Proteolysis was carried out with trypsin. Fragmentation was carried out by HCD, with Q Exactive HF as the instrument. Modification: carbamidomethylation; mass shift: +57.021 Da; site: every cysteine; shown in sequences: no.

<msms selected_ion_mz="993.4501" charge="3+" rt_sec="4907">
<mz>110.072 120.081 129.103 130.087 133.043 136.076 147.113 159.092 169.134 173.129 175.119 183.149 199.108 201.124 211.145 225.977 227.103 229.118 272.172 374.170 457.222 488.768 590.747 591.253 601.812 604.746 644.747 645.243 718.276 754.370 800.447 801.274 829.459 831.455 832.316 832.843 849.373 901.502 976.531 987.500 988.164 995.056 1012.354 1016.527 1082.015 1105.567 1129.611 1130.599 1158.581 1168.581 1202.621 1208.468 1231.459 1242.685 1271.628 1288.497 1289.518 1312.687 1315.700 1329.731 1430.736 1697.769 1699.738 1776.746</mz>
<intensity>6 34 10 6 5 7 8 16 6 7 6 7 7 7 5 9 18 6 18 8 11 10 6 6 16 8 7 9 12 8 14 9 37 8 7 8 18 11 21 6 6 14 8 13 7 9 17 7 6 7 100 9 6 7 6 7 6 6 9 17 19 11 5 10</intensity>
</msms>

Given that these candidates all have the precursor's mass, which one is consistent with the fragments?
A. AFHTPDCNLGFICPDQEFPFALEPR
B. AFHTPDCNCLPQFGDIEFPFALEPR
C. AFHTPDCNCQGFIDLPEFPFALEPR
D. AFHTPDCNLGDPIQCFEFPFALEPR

Candidate C, AFHTPDCNCQGFIDLPEFPFALEPR. The b and y ions that match come to 7 for A, 7 for B, 16 for C and 7 for D.

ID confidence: 90%
Ions assigned:
mz,ion
110.072,imm H
120.081,imm F
133.043,imm C(cam)
175.119,y1
183.149,LP-CO internal
199.108,TP internal
201.124,ID-CO internal
211.145,LP internal
227.103,PE internal
229.118,ID internal
272.172,y2
374.170,PEF internal
457.222,b4
488.768,y8(2+)
601.812,y10(2+)
644.747,b11(2+)
645.243,b11(2+)+i
718.276,b12(2+)
829.459,y7
976.531,y8
1105.567,y9
1202.621,y10
1231.459,b10
1288.497,b11
1315.700,y11
1430.736,y12
1776.746,b15